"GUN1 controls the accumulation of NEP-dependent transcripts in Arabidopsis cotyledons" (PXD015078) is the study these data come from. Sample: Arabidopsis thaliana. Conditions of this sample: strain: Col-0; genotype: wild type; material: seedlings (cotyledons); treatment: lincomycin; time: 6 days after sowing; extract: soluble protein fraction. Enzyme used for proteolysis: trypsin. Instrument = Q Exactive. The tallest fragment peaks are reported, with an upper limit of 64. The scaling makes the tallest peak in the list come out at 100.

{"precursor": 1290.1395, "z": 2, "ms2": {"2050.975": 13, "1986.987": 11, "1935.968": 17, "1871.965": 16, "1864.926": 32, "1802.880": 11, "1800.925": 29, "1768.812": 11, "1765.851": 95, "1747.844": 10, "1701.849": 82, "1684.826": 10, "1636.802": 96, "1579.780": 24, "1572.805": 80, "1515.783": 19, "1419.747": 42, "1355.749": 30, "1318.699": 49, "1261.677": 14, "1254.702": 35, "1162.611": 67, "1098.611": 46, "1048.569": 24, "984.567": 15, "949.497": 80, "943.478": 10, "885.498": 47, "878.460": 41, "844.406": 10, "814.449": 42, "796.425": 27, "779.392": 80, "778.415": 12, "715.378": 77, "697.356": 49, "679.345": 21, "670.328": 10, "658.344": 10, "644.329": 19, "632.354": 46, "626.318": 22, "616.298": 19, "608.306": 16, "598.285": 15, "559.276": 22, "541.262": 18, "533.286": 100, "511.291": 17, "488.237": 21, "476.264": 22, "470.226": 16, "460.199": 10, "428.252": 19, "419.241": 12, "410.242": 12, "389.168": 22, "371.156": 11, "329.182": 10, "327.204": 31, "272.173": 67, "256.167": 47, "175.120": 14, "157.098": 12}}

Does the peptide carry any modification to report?
Yes. Present: carbamidomethylation on C12 and oxidation on M20.

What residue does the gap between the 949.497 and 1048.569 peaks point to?
The spacing of 99.072 matches valine (V), whose residue mass is 99.068.

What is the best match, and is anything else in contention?
GVVATTDAVEGC[Carbamidomethyl]TGVNVAVM[Oxidation]VGGFPR, probability 99%

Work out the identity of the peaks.
b2 at 157.098 | y1 at 175.120 | b3 at 256.167 | y2 at 272.173 | b4 at 327.204 | internal ATTD at 389.168 | b5-H2O at 410.242 | y3 at 419.241 | b5 at 428.252 | y4 at 476.264 | b6-H2O at 511.291 | y5 at 533.286 | b7-H2O at 626.318 | y6 at 632.354 | b7 at 644.329 | b8-H2O at 697.356 | y7 at 779.392 | b9-H2O at 796.425 | y8 at 878.460 | y9-CH4SO at 885.498 | b10 at 943.478 | y9 at 949.497 | y10-CH4SO at 984.567 | y10 at 1048.569 | y11-CH4SO at 1098.611 | y11 at 1162.611 | y13-CH4SO at 1254.702 | y12 at 1261.677 | y13 at 1318.699 | y14-CH4SO at 1355.749 | y14 at 1419.747 | y15-CH4SO at 1515.783 | y16-CH4SO at 1572.805 | y15 at 1579.780 | y16 at 1636.802 | y17-CH4SO at 1701.849 | y17-H2O at 1747.844 | y17 at 1765.851 | y18-CH4SO at 1800.925 | y18 at 1864.926 | y19-CH4SO at 1871.965 | y19 at 1935.968 | y20-CH4SO at 1986.987 | y20 at 2050.975